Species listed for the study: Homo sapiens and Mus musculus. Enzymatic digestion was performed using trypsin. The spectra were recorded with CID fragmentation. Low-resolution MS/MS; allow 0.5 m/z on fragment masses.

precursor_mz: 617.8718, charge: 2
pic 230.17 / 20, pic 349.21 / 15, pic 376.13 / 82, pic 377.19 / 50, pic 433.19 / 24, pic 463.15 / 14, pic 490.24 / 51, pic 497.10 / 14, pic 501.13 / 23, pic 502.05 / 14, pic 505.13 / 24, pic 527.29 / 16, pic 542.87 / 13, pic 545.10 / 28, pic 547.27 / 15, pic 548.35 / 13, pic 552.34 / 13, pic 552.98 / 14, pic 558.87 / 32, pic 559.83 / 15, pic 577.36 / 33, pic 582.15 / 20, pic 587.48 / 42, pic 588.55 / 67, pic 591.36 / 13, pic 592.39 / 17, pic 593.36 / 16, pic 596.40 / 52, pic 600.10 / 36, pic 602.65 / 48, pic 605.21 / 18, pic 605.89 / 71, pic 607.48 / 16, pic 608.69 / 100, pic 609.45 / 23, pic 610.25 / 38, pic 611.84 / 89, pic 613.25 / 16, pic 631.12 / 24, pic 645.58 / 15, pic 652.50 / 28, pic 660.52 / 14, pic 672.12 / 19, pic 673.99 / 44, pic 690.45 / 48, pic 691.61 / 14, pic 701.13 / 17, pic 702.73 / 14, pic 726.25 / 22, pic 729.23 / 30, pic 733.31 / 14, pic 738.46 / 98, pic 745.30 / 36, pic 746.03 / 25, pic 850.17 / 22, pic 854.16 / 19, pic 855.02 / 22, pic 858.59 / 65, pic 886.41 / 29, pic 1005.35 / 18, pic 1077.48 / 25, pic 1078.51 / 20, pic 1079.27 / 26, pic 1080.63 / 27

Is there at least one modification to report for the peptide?
Yes, it carries a TMT 6/10/11-plex tag on the N-terminus.

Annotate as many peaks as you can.
y3 or a1 = 349.21, b2 = 490.24, y5-18 = 527.29, y5 = 545.10, b3 = 577.36, precursor-18^2+ = 608.69, b4 = 690.45, b4 iso1 = 691.61, y7 = 745.30, y8 = 858.59, b6 = 886.41

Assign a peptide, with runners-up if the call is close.
[TMT6plex]-FISIPVSSR
Match confidence: probable

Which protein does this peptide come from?
Major facilitator superfamily domain-containing protein 4A (Mfsd4a, Q6PDC8, Mus musculus), residues 360 to 368.

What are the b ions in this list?
b2, b3, b4 and b6.